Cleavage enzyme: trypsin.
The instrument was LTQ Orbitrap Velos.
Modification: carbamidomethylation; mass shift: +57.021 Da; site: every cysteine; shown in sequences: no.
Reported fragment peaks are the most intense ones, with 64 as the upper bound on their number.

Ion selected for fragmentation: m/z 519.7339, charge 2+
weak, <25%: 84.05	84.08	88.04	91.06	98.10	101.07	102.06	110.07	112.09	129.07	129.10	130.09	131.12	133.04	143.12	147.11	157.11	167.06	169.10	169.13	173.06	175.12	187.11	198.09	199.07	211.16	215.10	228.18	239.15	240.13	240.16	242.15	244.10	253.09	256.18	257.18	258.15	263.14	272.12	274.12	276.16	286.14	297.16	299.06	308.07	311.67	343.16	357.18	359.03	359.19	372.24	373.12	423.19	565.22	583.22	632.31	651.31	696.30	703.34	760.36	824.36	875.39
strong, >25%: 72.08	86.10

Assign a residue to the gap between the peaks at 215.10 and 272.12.
The observed gap, 57.02, agrees with the residue mass of glycine (G), 57.02.

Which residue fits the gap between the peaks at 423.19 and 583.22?
The interval measures 160.03 and matches cysteine (C) with carbamidomethylation, residue mass 160.03.

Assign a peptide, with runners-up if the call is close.
#1 VDGALCM[Oxidation]EK (high, 99%)

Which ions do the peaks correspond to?
imm(V) at 72.08, imm(E-H2O) at 84.05, imm(K-NH3) at 84.08, imm(L/I) at 86.10, imm(D) at 88.04, int GA-CO at 101.07, imm(E) at 102.06, int GA at 129.07, y_1-H2O at 129.10, y_1-NH3 at 130.09, imm(C(cam)) at 133.04, y_1 at 147.11, int DG at 173.06, a_2 at 187.11, b_2 at 215.10, int GAL at 242.15, int DGA at 244.10, y_2-H2O at 258.15, b_3 at 272.12, int LC at 274.12, y_2 at 276.16, int CM[Oxidation] at 308.07, b_4 at 343.16, int DGAL at 357.18, y_3-CH4SO at 359.19, y_3 at 423.19, y_4-H2O at 565.22, y_4 at 583.22, y_5-CH4SO at 632.31, y_5 at 696.30, y_6-CH4SO at 703.34, y_7-CH4SO at 760.36, y_7 at 824.36, y_8-CH4SO at 875.39

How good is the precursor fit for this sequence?
The mass error is +1.0 ppm, as the calculated m/z is 519.7334.

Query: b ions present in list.
b2, b3 and b4.

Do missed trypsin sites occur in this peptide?
No.

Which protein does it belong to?
Hemopexin (HPX, P02790), residues 403 to 411.